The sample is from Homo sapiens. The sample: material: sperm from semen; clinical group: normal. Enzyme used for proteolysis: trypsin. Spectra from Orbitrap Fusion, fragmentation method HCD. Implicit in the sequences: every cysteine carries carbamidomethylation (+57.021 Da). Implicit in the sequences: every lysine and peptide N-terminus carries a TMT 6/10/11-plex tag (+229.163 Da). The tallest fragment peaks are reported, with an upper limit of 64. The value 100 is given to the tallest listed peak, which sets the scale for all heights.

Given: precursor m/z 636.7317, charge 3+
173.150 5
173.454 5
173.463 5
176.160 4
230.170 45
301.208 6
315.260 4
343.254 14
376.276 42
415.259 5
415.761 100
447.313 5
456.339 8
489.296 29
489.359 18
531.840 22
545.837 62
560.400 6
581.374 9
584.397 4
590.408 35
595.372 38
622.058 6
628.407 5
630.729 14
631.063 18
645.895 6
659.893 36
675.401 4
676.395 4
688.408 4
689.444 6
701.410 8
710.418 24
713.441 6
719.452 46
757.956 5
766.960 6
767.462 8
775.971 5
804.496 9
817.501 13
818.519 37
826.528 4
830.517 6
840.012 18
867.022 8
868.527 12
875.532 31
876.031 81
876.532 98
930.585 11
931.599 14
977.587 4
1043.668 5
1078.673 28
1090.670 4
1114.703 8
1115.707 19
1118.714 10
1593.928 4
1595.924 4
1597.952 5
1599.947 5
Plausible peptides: {"AGKDFLVETIK": "very high"}
Calculated monoisotopic mass: 1907.1700 Da | Intensity explained: 57% | Bonds covered: 8 of 10 | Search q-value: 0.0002 | Precursor neutral mass: 1907.173 Da
Interpreted peaks: intact tag (230.170), b(1) (301.208), y(1) (376.276), b(4)++ (415.761), b(5)++ (489.296), y(2) (489.359), b(6)++ (545.837), y(3) (590.408), b(7)++ (595.372), precursor-H2O+++ (630.729), precursor-NH3+++ (631.063), b(8)++ (659.893), b(9)-H2O++ (701.410), b(9)++ (710.418), y(4) (719.452), b(10)-H2O++ (757.956), b(10)++ (766.960), b(10)++ isotope (767.462), y(10)++ (804.496), y(5) (818.519), b(4) (830.517), y(6) (931.599), b(5) (977.587), y(7) (1078.673), b(6) (1090.670)